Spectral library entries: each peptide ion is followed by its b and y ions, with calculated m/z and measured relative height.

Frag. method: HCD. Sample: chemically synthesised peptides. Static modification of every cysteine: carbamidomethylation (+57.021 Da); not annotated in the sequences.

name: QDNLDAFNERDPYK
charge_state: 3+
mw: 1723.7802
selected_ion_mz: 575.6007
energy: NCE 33
mz: [147.113, 244.093, 310.176, 339.682, 358.136, 404.203, 407.229, 461.225, 471.220, 522.256, 534.759, 570.278, 602.273, 627.791, 657.284, 659.787, 678.357, 684.333, 741.355, 789.845, 798.868, 804.352, 807.400, 921.442, 1068.511, 1139.548, 1203.539, 1254.575, 1318.566]
intensity: [35, 10, 19, 1, 4, 1, 100, 7, 1, 2, 16, 48, 1, 51, 1, 1, 5, 13, 10, 1, 8, 2, 4, 10, 4, 3, 1, 4, 1]
label: ["y1", "b2", "y2", "y5++", "b3", "y6++", "y3", "y7++", "b4", "y4", "y8++", "y9++", "b10++", "y10++", "b6", "b11++", "y5", "y11++", "y12++", "b13++", "y13++", "b7", "y6", "y7", "y8", "y9", "b10", "y10", "b11"]

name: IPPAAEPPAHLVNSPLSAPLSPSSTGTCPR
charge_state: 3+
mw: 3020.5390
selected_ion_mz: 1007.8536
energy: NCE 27
mz: [175.119, 211.144, 272.172, 308.197, 379.234, 432.202, 433.195, 450.271, 481.722, 491.261, 525.238, 533.250, 547.803, 579.314, 590.271, 597.338, 630.306, 654.359, 665.825, 676.366, 691.319, 697.875, 709.341, 746.401, 778.351, 802.943, 814.409, 844.456, 846.459, 857.925, 865.383, 881.978, 914.947, 930.504, 962.436, 964.481, 981.515, 987.046, 1030.562, 1049.468, 1089.552, 1094.599, 1125.071, 1162.552, 1193.668, 1222.124, 1259.605, 1286.645, 1295.679, 1307.711, 1322.163, 1330.642, 1357.682, 1394.743, 1406.208, 1417.674, 1454.735, 1530.758, 1604.880, 1627.811, 1691.911, 1714.843, 1762.949, 1828.886, 1927.954]
intensity: [2, 39, 4, 2, 4, 1, 1, 7, 4, 9, 5, 1, 3, 24, 4, 2, 40, 3, 5, 2, 2, 7, 2, 17, 3, 9, 12, 1, 4, 1, 3, 19, 1, 6, 53, 12, 4, 3, 5, 24, 2, 2, 1, 7, 3, 30, 100, 4, 2, 2, 3, 12, 2, 7, 50, 12, 1, 2, 2, 8, 1, 3, 8, 3, 2]
label: ["y1", "b2", "y2", "b3", "b4", "y3", "y8++", "b5", "y9++", "b10++", "y10++", "y4", "b11++", "b6", "y5", "b12++", "y12++", "b13++", "y13++", "b7", "y6", "b14++", "y14++", "b15++", "y7", "b16++", "y16++", "b9", "b17++", "y17++", "y8", "b18++", "y18++", "b19++", "y9", "y19++", "b10", "b20++", "b21++", "y10", "y21++", "b11", "y22++", "y11", "b12", "y24++", "y12", "y25++", "b27++", "b13", "y26++", "y13", "y27++", "b14", "y28++", "y14", "y29++", "y15", "b16", "y16", "b17", "y17", "b18", "y18", "y19"]

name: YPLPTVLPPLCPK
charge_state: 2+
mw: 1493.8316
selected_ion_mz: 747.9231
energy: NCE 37
mz: [147.113, 244.166, 261.123, 356.197, 374.207, 404.196, 471.260, 517.280, 561.323, 614.333, 671.376, 711.386, 784.460, 824.470, 923.538, 1024.586, 1121.639, 1234.723]
intensity: [4, 14, 36, 6, 6, 10, 1, 1, 1, 9, 2, 100, 5, 12, 4, 5, 16, 2]
label: ["y1", "y2", "b2", "y6++", "b3", "y3", "b4", "y4", "y10++", "y5", "b6", "y6", "b7", "y7", "y8", "y9", "y10", "y11"]

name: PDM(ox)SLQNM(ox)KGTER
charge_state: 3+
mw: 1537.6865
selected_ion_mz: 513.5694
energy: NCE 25
mz: [175.119, 213.087, 295.666, 304.162, 360.122, 369.184, 426.206, 462.231, 490.235, 546.777, 560.238, 590.293, 663.811, 682.795, 688.297, 721.324, 802.340]
intensity: [17, 39, 6, 4, 20, 5, 17, 40, 16, 14, 8, 62, 85, 6, 9, 100, 9]
label: ["y1", "b2", "y5++", "y2", "b3", "y6++", "y7++", "y4", "y8++", "y9++", "b5", "y10++", "y11++", "b12++", "b6", "y12++", "b7"]

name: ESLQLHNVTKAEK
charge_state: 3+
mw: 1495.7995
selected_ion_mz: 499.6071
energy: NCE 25
mz: [147.113, 217.082, 238.147, 276.155, 288.671, 338.205, 347.193, 395.227, 463.756, 475.287, 520.298, 575.814, 576.335, 584.328, 611.333, 640.870, 675.404, 675.854, 684.386, 789.446, 926.505]
intensity: [8, 6, 1, 2, 3, 1, 6, 7, 49, 7, 100, 49, 36, 50, 1, 46, 4, 12, 19, 11, 3]
label: ["y1", "b2", "y4++", "y2", "y5++", "y6++", "y3", "y7++", "y8++", "y4", "y9++", "b10++", "y5", "y10++", "b11++", "y11++", "y6", "b12++", "y12++", "y7", "y8"]

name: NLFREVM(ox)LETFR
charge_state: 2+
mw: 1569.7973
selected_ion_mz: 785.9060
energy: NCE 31
mz: [175.119, 228.134, 423.235, 531.304, 660.346, 665.362, 672.342, 759.415, 906.450, 1040.508, 1148.577, 1249.625, 1396.693]
intensity: [100, 32, 61, 20, 16, 23, 14, 20, 14, 16, 35, 15, 23]
label: ["y1", "b2", "y3", "b4", "b5", "y5", "y10++", "b6", "b7", "y8", "b9", "b10", "b11"]

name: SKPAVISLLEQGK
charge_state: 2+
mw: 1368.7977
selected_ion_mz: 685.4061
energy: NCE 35
mz: [147.113, 204.134, 216.134, 313.187, 332.193, 384.224, 455.292, 461.235, 483.293, 574.320, 577.843, 596.377, 641.890, 687.404, 774.436, 887.520, 986.588, 1057.625, 1154.678]
intensity: [19, 25, 76, 4, 42, 2, 3, 43, 5, 47, 60, 3, 4, 29, 100, 84, 47, 33, 97]
label: ["y1", "y2", "b2", "b3", "y3", "b4", "b9++", "y4", "b5", "y5", "y11++", "b6", "y12++", "y6", "y7", "y8", "y9", "y10", "y11"]

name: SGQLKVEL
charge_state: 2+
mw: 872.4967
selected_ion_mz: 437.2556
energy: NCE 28
mz: [132.102, 145.061, 261.145, 273.119, 360.213, 365.229, 371.708, 386.203, 393.740, 488.308, 514.298, 601.392, 613.367, 729.451, 742.409, 786.472]
intensity: [100, 66, 7, 59, 8, 4, 4, 32, 1, 41, 12, 60, 38, 9, 42, 7]
label: ["y1", "b2", "y2", "b3", "y3", "y6++", "b7++", "b4", "y7++", "y4", "b5", "y5", "b6", "y6", "b7", "y7"]

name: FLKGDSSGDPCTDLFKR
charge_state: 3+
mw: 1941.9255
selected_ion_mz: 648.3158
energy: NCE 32
mz: [175.119, 261.160, 282.187, 303.214, 339.700, 389.255, 390.224, 396.698, 446.276, 450.282, 454.211, 470.239, 502.738, 518.766, 561.303, 563.366, 576.279, 604.790, 648.306, 678.393, 690.790, 691.822, 735.367, 749.336, 777.846, 779.441, 792.389, 841.894, 898.436, 907.416, 939.472, 1004.468, 1036.524, 1151.551, 1164.499, 1208.573, 1295.605, 1380.574, 1382.637]
intensity: [14, 6, 3, 5, 2, 1, 3, 1, 3, 11, 5, 6, 1, 100, 5, 18, 3, 2, 15, 18, 1, 6, 2, 2, 16, 36, 3, 20, 1, 36, 20, 1, 32, 1, 1, 2, 1, 1, 1]
label: ["y1", "b2", "y4++", "y2", "y5++", "b3", "y6++", "b8++", "b4", "y3", "b9++", "y7++", "b10++", "y8++", "b5", "y4", "y9++", "y10++", "y11++", "y5", "b13++", "y12++", "b7", "y13++", "y14++", "y6", "b8", "y15++", "y16++", "b9", "y7", "b10", "y8", "y9", "b11", "y10", "y11", "b13", "y12"]

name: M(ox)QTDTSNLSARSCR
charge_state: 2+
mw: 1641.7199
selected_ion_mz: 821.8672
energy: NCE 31
mz: [175.119, 276.101, 377.149, 422.182, 492.176, 525.759, 576.283, 633.796, 684.320, 736.352, 748.350, 1468.615]
intensity: [9, 6, 3, 6, 4, 3, 100, 3, 4, 4, 4, 3]
label: ["y1", "b2", "b3", "y3", "b4", "y9++", "y10++", "y11++", "y12++", "y6", "y13++", "b13"]

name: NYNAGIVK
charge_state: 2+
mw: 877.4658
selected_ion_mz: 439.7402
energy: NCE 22
mz: [147.113, 246.181, 278.114, 301.187, 359.265, 382.719, 392.156, 416.287, 463.194, 487.324, 520.215, 601.367, 633.299, 732.367, 764.430]
intensity: [11, 13, 25, 1, 1, 13, 3, 9, 2, 19, 1, 100, 2, 1, 16]
label: ["y1", "y2", "b2", "y6++", "y3", "y7++", "b3", "y4", "b4", "y5", "b5", "y6", "b6", "b7", "y7"]

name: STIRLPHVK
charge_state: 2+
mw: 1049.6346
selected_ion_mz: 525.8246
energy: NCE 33
mz: [147.113, 189.087, 246.181, 286.182, 334.708, 383.240, 403.238, 431.785, 452.772, 458.272, 480.293, 482.309, 571.356, 593.377, 668.409, 749.478, 805.468, 904.536]
intensity: [48, 5, 35, 6, 11, 5, 100, 4, 15, 15, 10, 2, 29, 3, 8, 3, 81, 11]
label: ["y1", "b2", "y2", "b5++", "b6++", "y3", "b7++", "y7++", "b8++", "b4", "y4", "y8++", "b5", "y5", "b6", "y6", "b7", "b8"]

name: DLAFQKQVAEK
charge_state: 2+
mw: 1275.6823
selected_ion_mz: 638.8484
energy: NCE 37
mz: [147.113, 229.118, 276.155, 300.155, 347.193, 415.740, 446.261, 447.224, 489.274, 524.793, 574.320, 581.335, 702.414, 830.473, 831.436, 930.504, 977.541, 1048.579]
intensity: [28, 100, 9, 53, 21, 2, 18, 7, 12, 13, 20, 4, 46, 20, 19, 4, 24, 16]
label: ["y1", "b2", "y2", "b3", "y3", "y7++", "y4", "b4", "y8++", "y9++", "y5", "y10++", "y6", "y7", "b7", "b8", "y8", "y9"]